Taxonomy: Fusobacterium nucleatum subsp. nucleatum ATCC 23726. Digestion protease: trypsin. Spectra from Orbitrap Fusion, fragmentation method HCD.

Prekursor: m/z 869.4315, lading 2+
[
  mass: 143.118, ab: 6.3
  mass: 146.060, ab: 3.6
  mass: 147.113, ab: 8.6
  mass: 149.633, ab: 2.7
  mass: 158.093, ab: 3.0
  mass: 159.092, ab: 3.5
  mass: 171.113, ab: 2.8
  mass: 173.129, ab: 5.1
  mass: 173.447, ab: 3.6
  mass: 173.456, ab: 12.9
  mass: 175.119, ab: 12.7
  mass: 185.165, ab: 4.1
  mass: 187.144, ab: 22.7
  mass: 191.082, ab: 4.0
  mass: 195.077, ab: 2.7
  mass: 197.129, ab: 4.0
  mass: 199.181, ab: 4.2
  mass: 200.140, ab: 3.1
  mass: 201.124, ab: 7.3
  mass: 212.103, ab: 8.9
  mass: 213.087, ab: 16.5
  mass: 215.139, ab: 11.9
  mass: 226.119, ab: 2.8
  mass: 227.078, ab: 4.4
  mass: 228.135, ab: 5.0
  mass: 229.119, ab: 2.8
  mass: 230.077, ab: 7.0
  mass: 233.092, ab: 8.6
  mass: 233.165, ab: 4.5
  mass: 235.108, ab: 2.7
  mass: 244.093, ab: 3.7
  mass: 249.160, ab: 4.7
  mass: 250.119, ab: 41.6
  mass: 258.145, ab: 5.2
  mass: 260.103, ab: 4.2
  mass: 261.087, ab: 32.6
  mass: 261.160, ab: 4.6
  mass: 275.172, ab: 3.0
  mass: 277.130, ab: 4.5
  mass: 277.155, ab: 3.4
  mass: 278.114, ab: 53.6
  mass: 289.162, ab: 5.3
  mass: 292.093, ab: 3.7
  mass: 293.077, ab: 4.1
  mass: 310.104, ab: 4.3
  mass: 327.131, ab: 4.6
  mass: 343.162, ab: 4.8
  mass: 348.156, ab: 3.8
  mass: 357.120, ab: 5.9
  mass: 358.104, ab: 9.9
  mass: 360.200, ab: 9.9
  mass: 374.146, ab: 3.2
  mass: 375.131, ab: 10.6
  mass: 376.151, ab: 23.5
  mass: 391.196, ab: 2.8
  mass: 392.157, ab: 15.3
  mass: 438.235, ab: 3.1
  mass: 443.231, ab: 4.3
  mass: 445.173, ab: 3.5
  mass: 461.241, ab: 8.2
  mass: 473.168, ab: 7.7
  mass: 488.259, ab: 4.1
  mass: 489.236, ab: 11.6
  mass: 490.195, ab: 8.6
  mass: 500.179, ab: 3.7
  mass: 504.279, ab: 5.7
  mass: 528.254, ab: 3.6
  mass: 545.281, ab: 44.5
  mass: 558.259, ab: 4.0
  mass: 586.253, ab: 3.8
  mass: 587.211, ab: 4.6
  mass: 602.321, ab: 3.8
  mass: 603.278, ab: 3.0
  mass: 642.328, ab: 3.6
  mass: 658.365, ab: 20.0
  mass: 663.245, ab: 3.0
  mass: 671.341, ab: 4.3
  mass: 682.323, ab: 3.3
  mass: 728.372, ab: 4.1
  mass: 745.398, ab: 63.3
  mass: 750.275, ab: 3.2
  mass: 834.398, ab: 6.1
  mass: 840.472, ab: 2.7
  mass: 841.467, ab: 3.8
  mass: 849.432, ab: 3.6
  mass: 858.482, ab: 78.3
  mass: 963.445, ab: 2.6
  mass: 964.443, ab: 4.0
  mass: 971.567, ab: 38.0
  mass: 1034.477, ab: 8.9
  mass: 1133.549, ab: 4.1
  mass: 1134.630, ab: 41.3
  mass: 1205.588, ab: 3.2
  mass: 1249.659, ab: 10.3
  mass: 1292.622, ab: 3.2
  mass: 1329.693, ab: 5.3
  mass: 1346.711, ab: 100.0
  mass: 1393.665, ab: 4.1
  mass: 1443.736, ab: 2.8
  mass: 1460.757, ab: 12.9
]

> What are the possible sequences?
#1 NYNPDYILSIGQAGGR (prob. 99%)

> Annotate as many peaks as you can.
[(1346.71, "y13"), (858.48, "y9"), (745.40, "y8"), (278.11, "b2"), (545.28, "y6"), (250.12, "a2"), (1134.63, "y11"), (971.57, "y10"), (261.09, "b2-NH3"), (376.15, "internal PDY"), (658.37, "y7"), (213.09, "internal PD"), (392.16, "b3"), (1460.76, "y14"), (175.12, "y1"), (489.24, "internal PDYI"), (375.13, "b3-NH3"), (1249.66, "y12"), (360.20, "y4"), (212.10, "internal NP"), (490.20, "internal YNPD"), (201.12, "internal LS"), (143.12, "internal IG-CO"), (289.16, "y3"), (1329.69, "y13-NH3"), (258.15, "internal SIG"), (173.13, "internal LS-CO"), (249.16, "internal YI-CO"), (587.21, "b5-NH3"), (327.13, "internal NPD"), (260.10, "b2-H2O"), (728.37, "y8-NH3"), (488.26, "y5"), (602.32, "internal PDYIL"), (528.25, "y6-NH3"), (277.16, "internal YI"), (374.15, "b3-H2O"), (750.28, "b6-NH3"), (158.09, "y1-NH3"), (1443.74, "y14-NH3"), (171.11, "internal IG"), (840.47, "y9-H2O")]

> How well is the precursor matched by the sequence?
Theory gives m/z 869.4314; the error is then +0.1 ppm.

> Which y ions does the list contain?
y1, y3, y4, y5, y6, y7, y8, y9, y10, y11, y12, y13 and y14.

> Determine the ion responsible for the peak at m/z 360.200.
mz=360.200; ion=y4; description=the last 4 residues (AGGR), charge 1+